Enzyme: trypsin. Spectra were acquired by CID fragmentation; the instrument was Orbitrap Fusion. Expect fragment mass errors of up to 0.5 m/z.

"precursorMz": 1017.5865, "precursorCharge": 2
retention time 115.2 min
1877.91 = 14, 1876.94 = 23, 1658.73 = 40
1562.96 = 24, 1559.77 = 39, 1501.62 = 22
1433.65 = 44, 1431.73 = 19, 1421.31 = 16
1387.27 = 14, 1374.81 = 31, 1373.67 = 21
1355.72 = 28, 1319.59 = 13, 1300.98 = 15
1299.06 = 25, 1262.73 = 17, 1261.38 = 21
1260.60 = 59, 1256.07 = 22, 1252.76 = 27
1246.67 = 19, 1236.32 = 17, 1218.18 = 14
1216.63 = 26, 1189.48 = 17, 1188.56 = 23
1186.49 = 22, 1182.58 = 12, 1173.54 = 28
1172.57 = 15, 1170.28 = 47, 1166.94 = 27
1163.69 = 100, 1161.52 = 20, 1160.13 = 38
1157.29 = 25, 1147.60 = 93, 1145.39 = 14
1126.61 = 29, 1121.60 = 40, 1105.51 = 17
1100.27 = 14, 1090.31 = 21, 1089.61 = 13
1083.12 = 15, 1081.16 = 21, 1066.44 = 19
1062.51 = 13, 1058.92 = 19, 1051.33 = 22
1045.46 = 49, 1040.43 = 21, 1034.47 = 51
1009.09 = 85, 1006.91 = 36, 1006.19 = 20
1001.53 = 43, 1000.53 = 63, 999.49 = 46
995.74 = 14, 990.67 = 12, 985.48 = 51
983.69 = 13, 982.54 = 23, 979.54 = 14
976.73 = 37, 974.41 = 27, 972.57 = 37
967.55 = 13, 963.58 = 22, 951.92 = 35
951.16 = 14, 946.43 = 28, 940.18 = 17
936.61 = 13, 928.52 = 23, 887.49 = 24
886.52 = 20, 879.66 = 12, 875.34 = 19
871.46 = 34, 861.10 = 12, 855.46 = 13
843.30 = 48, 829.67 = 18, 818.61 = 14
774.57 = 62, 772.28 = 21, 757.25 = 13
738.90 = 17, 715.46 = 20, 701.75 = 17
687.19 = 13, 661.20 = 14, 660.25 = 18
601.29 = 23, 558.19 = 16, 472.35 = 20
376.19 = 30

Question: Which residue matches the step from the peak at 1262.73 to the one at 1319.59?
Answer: The difference is 56.86, which corresponds to glycine (G), residue mass 57.02.

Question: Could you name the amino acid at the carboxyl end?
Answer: K (lysine).

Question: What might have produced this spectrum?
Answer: [TMT6plex]-EIENGVYLINGQVK[TMT6plex] [confident]

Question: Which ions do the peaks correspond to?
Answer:
376.19  y1
472.35  b2
601.29  b3
660.25  y4 or y10 2+
715.46  b4
772.28  b5
774.57  y5
871.46  b6
887.49  y6
1000.53  y7
1001.53  y7 M+1
1034.47  b7
1147.60  b8
1163.69  y8
1260.60  b9
1262.73  y9
1319.59  y10
1374.81  b10
1431.73  b11
1433.65  y11
1559.77  b12
1562.96  y12
1658.73  b13

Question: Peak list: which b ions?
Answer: b2, b3, b4, b5, b6, b7, b8, b9, b10, b11, b12 and b13.

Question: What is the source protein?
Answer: Protein odr-4 homolog (ODR4, Q5SWX8), residues 214 to 227.